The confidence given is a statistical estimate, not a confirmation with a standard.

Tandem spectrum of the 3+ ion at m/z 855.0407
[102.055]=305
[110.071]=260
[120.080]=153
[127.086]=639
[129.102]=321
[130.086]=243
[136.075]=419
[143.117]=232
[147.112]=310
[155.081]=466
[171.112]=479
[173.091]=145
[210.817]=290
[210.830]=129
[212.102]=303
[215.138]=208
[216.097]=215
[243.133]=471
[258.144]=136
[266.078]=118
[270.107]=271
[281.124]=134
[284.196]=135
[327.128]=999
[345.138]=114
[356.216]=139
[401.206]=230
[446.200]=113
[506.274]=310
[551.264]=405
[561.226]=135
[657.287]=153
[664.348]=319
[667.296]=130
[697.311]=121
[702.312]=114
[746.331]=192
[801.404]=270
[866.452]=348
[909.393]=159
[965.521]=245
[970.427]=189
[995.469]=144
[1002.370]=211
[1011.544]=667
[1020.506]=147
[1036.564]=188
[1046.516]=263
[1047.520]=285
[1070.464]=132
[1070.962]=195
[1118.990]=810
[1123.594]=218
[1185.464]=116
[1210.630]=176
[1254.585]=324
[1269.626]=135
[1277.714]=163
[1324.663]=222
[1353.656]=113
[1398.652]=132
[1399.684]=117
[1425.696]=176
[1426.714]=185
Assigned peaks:
147.112,y1 +K
551.264,y5
664.348,y6 +I
801.404,y7 +H
401.206,y7++
1011.544,y9 +PL
506.274,y9++
1269.626,y11 +EE
1070.464,y18++
1118.990,y19++ +P
155.081,b2 +GP
212.102,b3 +G
327.128,b4 +D
1002.370,b10
129.102,y1-H2O
130.086,y1-NH3
258.144,y2-H2O
127.086,a2
270.107,int(PGD)
446.200,int(PSNF)
561.226,int(PSNFD)
102.055,immonium E
110.071,immonium H
120.080,immonium F
136.075,immonium Y
1070.962,y18++ iso1
Peptide: GPGDPSNFDDYEEEPLHISSTEK (0.99)
Modifications: none
Calculated monoisotopic mass: 2562.1034 Da
Precursor error: -1.2 ppm
Backbone bonds with an ion: 11 of 22
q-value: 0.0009
Neutral mass: 2562.100 Da
Residues whose order the peaks leave open: G1-P2, S6-D10, Y11-E12, P15-L16, S19-E22
Looks chimeric with: AVITNSSAVSSGFLEVK/2 at m/z 854.96, with b2 171.112, b3 284.196, y8 866.452, y9 965.521, y10 1036.564, y11 1123.594, y12 1210.630, y13 1324.663

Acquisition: Sample organism: Actinia fragacea. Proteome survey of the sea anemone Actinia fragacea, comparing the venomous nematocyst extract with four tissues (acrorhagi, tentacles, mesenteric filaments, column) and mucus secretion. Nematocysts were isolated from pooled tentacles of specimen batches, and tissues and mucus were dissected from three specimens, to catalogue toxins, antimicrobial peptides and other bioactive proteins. Sample details: extract: SDT buffer protein extract, trypsin digest. Proteolysis was carried out with trypsin. Instrument for these spectra: Q Exactive HF.